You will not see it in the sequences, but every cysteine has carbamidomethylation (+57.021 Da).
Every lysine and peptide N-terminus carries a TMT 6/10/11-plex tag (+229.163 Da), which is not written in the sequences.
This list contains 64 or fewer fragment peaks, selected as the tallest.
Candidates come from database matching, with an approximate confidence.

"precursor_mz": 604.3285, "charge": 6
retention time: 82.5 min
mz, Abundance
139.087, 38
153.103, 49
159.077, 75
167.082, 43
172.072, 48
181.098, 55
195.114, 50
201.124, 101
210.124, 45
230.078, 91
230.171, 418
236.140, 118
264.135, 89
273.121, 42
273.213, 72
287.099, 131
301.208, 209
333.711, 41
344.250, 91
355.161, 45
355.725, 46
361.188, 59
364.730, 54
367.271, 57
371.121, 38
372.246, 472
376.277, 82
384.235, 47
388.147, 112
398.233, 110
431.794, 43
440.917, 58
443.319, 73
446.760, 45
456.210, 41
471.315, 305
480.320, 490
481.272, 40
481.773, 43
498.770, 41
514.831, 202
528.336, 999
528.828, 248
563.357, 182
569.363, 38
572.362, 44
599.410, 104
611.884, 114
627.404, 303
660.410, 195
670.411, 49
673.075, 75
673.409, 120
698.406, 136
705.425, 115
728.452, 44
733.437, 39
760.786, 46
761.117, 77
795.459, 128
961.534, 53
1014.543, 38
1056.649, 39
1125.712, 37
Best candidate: AAVGVTGNDITT[Phospho]PPNKEPPPS[Phospho]PEKK (moderate); else AAVGVTGNDIT[Phospho]TPPNKEPPPS[Phospho]PEKK (very weak); else AAVGVT[Phospho]GNDITTPPNKEPPPS[Phospho]PEKK (very weak)
The peaks do not settle the modification site.
Organism: Mus musculus
Observed mass: 3619.927 Da
Matched peaks, taking the likeliest candidate: 376.277: y1, 367.271: y2^2+, 431.794: y3^2+, 480.320: y4^2+, 440.917: y7^3+, 301.208: b1, 372.246: b2, 471.315: b3, 528.336: b4, 627.404: b5, 728.452: b6, 1014.543: b9, 514.831: y5-H3PO4^2+, 1125.712: y6-H3PO4, 563.357: y6-H3PO4^2+, 611.884: y7-H3PO4^2+, 660.410: y8-H3PO4^2+, 273.213: a1, 344.250: a2, 443.319: a3, 599.410: a5, 159.077: internal TG, 172.072: internal GN, 195.114: internal PP, 201.124: internal VT, 230.078: internal ND, 273.121: internal TGN, 287.099: internal GND, 388.147: internal TGND, 569.363: internal PNK, 698.406: internal PNKE, 795.459: internal PPNKE, 230.171: intact tag

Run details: organism=Mus musculus. Conditions of this sample: method: TMT labelled, phosphopeptide enrichment, LC-MS/MS. The protein sample was treated with trypsin for digestion. MS2 fragmentation method: HCD.